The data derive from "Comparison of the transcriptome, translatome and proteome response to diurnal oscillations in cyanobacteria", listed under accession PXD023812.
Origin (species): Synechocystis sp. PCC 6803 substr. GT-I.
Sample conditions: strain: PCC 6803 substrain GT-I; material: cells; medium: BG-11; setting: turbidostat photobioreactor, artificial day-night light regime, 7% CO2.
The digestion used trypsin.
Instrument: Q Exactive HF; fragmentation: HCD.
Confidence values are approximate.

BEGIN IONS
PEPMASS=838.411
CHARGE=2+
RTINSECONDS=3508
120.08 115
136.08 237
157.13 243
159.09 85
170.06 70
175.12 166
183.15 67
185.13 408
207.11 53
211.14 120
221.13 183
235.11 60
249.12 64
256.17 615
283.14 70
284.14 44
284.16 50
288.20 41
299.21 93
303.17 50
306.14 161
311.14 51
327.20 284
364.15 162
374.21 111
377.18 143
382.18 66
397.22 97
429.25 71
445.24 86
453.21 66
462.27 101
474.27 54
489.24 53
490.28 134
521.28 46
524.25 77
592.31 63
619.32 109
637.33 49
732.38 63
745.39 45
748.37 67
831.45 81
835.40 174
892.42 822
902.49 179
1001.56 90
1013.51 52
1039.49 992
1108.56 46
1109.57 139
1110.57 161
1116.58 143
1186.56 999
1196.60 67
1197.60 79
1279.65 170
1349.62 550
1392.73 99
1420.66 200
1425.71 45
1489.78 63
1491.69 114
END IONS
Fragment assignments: y_1 +R (175.12), y_2 +I (288.20), y_4 +AM (490.28), y_5 +E (619.32), y_6 +E (748.37), y_7 +S (835.40), y_8 +G (892.42), y_9 +F (1039.49), y_11 +YF (1349.62), y_12 +A (1420.66), y_13 +A (1491.69), b_2 +AL (185.13), b_3 +A (256.17), b_4 +A (327.20), b_6 +YF (637.33), a_2 (157.13), a_4 (299.21), AY-CO internal (207.11), AY internal (235.11), YF-CO internal (283.14), AAY internal (306.14), YF internal (311.14), AYF internal (382.18), AAYF internal (453.21), imm(F) (120.08), imm(Y) (136.08)
First choice: ALAAYFFGSEEAMIR (high, 99%)
Modifications: none | Molecular formula: C77H114N18O22S | Matched intensity: 58% | Organism: Synechocystis sp. | Precursor neutral mass: 1674.807 Da | Order not fixed by the main ion series: A1-L2, Y5-F6, A12-M13
Looks chimeric with: WPLYDVAVNQMIAR (2+, m/z 838.44): b_2 (284.14), b_3 (397.22), y_6 (732.38), y_7 (831.45), y_8 (902.49), y_9 (1001.56), y_10 (1116.58), y_11 (1279.65), y_12 (1392.73), y_13 (1489.78)